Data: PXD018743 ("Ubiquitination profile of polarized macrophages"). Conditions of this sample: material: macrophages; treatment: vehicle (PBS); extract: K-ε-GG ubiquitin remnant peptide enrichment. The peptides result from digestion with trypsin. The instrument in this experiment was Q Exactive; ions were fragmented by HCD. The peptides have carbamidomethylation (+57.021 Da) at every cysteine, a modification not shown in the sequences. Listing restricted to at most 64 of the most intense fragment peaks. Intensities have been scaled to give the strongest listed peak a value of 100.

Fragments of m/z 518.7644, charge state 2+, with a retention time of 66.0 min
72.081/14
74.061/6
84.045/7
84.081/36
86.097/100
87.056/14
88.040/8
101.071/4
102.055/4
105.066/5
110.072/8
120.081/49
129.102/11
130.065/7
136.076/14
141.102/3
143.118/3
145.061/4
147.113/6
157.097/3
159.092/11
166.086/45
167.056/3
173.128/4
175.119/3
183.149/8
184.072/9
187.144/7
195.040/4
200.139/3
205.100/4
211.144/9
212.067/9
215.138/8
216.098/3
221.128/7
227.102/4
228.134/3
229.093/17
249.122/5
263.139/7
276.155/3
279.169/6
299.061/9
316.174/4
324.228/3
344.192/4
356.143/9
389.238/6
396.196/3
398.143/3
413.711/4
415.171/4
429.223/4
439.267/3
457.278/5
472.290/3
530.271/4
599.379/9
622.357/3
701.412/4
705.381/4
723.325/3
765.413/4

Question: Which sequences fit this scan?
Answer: NNWK[GG]TLF
Est. probability: 95%

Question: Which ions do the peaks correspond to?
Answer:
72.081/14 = unassigned
74.061/6 = immonium T
84.045/7 = unassigned
84.081/36 = unassigned
86.097/100 = immonium L/I
87.056/14 = a1
88.040/8 = unassigned
101.071/4 = unassigned
102.055/4 = unassigned
105.066/5 = unassigned
110.072/8 = unassigned
120.081/49 = immonium F
129.102/11 = unassigned
130.065/7 = unassigned
136.076/14 = unassigned
141.102/3 = unassigned
143.118/3 = unassigned
145.061/4 = unassigned
147.113/6 = unassigned
157.097/3 = unassigned
159.092/11 = immonium W
166.086/45 = y1
167.056/3 = unassigned
173.128/4 = unassigned
175.119/3 = unassigned
183.149/8 = unassigned
184.072/9 = unassigned
187.144/7 = TL-CO internal
195.040/4 = unassigned
200.139/3 = unassigned
205.100/4 = unassigned
211.144/9 = unassigned
212.067/9 = b2-NH3
215.138/8 = TL internal
216.098/3 = unassigned
221.128/7 = unassigned
227.102/4 = unassigned
228.134/3 = unassigned
229.093/17 = b2
249.122/5 = unassigned
263.139/7 = unassigned
276.155/3 = unassigned
279.169/6 = y2
299.061/9 = unassigned
316.174/4 = unassigned
324.228/3 = unassigned
344.192/4 = K[GG]T internal
356.143/9 = unassigned
389.238/6 = unassigned
396.196/3 = unassigned
398.143/3 = b3-NH3
413.711/4 = unassigned
415.171/4 = b3
429.223/4 = WK[GG] internal
439.267/3 = K[GG]TL-H2O internal
457.278/5 = K[GG]TL internal
472.290/3 = unassigned
530.271/4 = WK[GG]T internal
599.379/9 = unassigned
622.357/3 = y4
701.412/4 = unassigned
705.381/4 = unassigned
723.325/3 = unassigned
765.413/4 = unassigned

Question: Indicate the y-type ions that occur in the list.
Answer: y1, y2 and y4.

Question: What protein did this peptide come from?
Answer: Transmembrane protein 104 (Tmem104, Q3TB48), residues 378 to 384; the same sequence is also encoded elsewhere (other genes: 1).

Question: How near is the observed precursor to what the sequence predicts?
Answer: m/z (calc) = 518.7642; error = +0.5 ppm.

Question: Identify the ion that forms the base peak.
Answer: For m/z 86.097, the assignment is immonium L/I: the immonium ion of leucine or isoleucine.